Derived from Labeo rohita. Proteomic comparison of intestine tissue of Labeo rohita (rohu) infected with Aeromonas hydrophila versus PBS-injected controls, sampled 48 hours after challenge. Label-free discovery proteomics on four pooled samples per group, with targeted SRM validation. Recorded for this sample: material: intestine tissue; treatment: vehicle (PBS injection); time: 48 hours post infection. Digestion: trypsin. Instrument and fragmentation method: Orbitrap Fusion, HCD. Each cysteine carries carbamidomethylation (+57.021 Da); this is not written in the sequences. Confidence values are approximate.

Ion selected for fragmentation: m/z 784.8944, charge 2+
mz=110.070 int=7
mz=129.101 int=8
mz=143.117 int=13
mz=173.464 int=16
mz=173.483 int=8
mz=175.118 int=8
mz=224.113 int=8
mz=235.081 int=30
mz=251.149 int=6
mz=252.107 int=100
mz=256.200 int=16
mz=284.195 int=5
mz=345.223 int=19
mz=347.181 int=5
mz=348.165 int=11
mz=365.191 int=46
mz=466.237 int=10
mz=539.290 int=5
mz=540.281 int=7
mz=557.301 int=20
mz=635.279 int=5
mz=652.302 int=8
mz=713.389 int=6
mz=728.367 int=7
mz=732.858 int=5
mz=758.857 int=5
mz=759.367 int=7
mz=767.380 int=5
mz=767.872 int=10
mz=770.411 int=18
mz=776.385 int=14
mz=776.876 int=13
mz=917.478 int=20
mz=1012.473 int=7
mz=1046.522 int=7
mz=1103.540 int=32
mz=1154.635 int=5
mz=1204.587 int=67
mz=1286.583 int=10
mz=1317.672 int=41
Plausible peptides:
1) NHLTGEFGGVPDVAR (99%)
Mods: none | Elemental formula: C68H105N21O22 | Bonds covered: 10 of 14 | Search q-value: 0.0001 | Precursor neutral mass: 1567.774 Da
Annotated peaks: immonium H = 110.070, y1 = 175.118, a2 = 224.113, b2-NH3 = 235.081, internal HL = 251.149, b2 = 252.107, y3 = 345.223, b3-H2O = 347.181, b3-NH3 = 348.165, b3 = 365.191, b4 = 466.237, y5-H2O = 539.290, y5 = 557.301, b6-NH3 = 635.279, b6 = 652.302, y7 = 713.389, y8 = 770.411, y9 = 917.478, b10 = 1012.473, y10 = 1046.522, y11 = 1103.540, y12 = 1204.587, y13 = 1317.672